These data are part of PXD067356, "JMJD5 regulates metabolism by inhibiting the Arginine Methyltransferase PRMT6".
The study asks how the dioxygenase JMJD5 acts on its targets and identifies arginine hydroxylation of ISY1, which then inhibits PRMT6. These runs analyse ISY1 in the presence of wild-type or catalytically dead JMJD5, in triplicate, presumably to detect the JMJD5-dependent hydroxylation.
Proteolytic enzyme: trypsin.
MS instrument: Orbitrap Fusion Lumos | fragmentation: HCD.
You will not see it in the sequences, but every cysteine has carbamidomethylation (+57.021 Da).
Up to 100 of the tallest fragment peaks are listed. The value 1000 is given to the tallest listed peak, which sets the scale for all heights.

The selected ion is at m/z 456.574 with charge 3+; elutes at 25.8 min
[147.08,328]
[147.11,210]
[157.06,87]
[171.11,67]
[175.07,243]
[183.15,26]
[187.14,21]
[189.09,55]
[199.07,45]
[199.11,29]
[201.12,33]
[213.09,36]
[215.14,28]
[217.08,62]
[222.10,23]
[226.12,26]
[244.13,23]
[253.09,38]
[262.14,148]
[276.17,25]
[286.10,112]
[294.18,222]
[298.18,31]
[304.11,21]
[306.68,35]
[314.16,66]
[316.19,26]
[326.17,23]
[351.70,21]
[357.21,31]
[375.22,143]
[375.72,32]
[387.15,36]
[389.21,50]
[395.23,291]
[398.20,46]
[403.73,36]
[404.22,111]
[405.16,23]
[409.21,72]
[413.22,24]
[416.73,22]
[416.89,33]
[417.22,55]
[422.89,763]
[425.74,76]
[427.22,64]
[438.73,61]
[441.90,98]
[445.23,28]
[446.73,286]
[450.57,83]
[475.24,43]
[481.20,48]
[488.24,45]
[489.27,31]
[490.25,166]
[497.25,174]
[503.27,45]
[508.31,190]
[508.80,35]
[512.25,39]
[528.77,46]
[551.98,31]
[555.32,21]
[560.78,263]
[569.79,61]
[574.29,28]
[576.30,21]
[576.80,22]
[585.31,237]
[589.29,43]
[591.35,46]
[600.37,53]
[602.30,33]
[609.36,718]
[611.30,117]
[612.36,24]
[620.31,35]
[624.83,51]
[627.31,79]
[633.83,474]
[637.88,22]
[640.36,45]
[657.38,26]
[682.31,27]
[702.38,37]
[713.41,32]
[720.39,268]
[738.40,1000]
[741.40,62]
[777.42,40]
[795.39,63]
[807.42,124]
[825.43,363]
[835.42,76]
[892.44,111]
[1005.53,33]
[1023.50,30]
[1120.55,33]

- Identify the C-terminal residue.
  It is lysine (K).

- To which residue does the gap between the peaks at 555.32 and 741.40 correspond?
  Gap: 186.08 | Match: tryptophan (W) | Residue mass: 186.08

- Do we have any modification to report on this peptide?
  No modification to report.

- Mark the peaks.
  y_1 +K 147.11
y_2 +D 262.14
y_4 +DI 490.25
y_5 +H 627.31
y_5++ 314.16
y_8++ +RSW 528.77
y_9++ +I 585.31
y_10++ +P 633.83
y_10+++ 422.89
b_2 +TP 199.11
b_5 +IRS 555.32
b_6 +W 741.40
b_8++ +HD 497.25
b_10++ +ID 611.30
y_2-H2O 244.13
y_3-H2O 357.21
y_9-H2O++ 576.30
y_9-NH3++ 576.80
y_10-H2O++ 624.83
b_3-H2O 294.18
b_8-H2O++ 488.24
b_10-H2O++ 602.30
a_2 171.11
a_6 713.41
precursor-H2O+++ 450.57
int(HDID) 481.20
int(PIRSW) 640.36
int(PIRSWH) 777.42

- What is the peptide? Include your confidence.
  * TPIRSWHDIDK (99%)
Further peaks fit a co-eluting peptide: SSETLTFK (2+, m/z 456.74): b_2 175.07, b_3 304.11, y_3 395.23, b_4 405.16, y_4 508.31, y_5 609.36, y_6 738.40, y_7 825.43